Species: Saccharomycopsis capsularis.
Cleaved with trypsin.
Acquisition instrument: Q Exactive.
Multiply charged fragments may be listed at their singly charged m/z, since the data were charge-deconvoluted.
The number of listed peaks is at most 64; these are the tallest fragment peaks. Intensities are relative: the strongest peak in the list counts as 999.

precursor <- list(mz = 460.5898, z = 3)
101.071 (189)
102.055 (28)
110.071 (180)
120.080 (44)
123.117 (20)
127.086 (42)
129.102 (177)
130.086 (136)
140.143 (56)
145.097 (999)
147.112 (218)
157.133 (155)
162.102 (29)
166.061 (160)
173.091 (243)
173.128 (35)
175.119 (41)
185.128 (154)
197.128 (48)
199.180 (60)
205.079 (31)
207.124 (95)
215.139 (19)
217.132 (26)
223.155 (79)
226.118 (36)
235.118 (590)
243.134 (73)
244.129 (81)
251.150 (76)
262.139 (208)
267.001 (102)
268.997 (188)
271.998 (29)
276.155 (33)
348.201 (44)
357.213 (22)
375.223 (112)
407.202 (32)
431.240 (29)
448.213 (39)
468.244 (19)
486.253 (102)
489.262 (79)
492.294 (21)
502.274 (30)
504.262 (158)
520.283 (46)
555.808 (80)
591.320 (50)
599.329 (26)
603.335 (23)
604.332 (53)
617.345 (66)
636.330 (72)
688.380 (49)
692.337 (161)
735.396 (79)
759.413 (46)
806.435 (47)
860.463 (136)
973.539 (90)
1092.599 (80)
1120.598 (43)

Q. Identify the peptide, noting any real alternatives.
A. TAPHLTAAIELDK
Estimated confidence: confident, 99%
Competing matches: -

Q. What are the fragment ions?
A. 145.10 a2, 235.12 internal PH, 173.09 b2, 147.11 y1, 262.14 y2, 110.07 imm H, 129.10 y1-18, 504.26 y4, 157.13 internal AI-28, 185.13 internal AI, 130.09 y1-17, 860.46 y8, 375.22 y3, 486.25 y4-18, 207.12 internal PH-28, 973.54 y9, 244.13 y2-18, 1092.60 y10-18, 555.81 y10^2+, 223.16 internal HL-28, 251.15 internal HL, 243.13 internal IE, 617.35 y5, 604.33 y11^2+, 591.32 internal PHLTAA, 688.38 y6, 197.13 internal LT-18, 520.28 b5, 759.41 y7, 348.20 internal PHL, 407.20 b4, 502.27 b5-18, 102.06 imm E, 599.33 y5-18, 357.21 y3-18, 215.14 internal LT

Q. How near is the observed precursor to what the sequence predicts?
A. Error +1.4 ppm vs. calculated m/z 460.5892.

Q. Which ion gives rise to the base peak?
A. That's a2 at m/z 145.097, in other words the first 2 residues (TA), charge 1+, minus CO.

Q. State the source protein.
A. Glycogen debranching enzyme (DASC09_062770, A0AAV5QXX4, Saccharomycopsis crataegensis), residues 248 to 260.